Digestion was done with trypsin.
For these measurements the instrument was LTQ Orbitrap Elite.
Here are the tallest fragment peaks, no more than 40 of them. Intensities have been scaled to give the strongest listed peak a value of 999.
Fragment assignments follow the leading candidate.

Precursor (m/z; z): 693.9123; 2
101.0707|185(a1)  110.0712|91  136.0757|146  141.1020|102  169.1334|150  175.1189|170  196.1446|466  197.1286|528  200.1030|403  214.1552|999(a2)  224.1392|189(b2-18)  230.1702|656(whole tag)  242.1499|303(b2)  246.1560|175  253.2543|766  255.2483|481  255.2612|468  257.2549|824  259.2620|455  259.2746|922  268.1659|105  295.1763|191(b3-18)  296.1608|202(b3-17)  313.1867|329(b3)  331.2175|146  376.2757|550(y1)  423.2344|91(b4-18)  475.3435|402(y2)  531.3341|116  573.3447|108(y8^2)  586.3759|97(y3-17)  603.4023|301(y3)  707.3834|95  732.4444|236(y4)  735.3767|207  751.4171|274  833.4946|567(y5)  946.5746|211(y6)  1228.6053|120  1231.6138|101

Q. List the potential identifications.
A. QIAQITEQVK(+229.16)
Confidence: 99%

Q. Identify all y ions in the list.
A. y1, y2, y3, y4, y5, y6 and y8.

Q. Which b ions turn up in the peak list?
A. b2 and b3.